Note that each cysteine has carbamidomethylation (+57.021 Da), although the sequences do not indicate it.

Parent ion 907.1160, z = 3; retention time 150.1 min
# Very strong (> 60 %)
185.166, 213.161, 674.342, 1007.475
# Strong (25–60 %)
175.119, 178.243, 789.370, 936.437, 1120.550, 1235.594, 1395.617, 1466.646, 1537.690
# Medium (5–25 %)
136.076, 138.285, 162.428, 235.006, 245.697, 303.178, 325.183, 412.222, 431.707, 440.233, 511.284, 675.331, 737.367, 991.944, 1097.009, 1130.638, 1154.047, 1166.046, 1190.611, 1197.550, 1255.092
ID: LVLSGGPLGLM(ox)QAACDIAFDYAHQR (0.99)
Modified residues: oxidation on M11
Elemental formula: C119H187N33O36S2
Calculated monoisotopic mass: 2718.3258 Da
Precursor mass error: +0.1 ppm
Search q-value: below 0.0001
Species: Caenorhabditis elegans
Observed mass: 2718.326 Da
Residues whose order the peaks leave open: L1-V2, P7-L8, G9-Q12, Y21-A22
Fragment assignments:
* 136.076 = imm. Y
* 175.119 = y1
* 185.166 = a2
* 213.161 = b2
* 303.178 = y2
* 440.233 = y3
* 674.342 = y5
* 789.370 = y6
* 936.437 = y7
* 991.944 = y17²⁺
* 1007.475 = y8
* 1097.009 = y19²⁺
* 1120.550 = y9
* 1154.047 = y21²⁺
* 1197.550 = y22²⁺
* 1235.594 = y10
* 1395.617 = y11
* 1466.646 = y12
* 1537.690 = y13

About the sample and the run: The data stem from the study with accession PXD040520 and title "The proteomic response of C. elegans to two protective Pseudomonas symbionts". Sample origin: Caenorhabditis elegans. Sample conditions: material: whole body; genotype: wild type; treatment: Pseudomonas lurida MYb11; time: 12 h post L4 (young adult); medium: peptone-free medium plates. The proteins had been digested by trypsin. Which instrument and fragmentation? Orbitrap Fusion Lumos and HCD.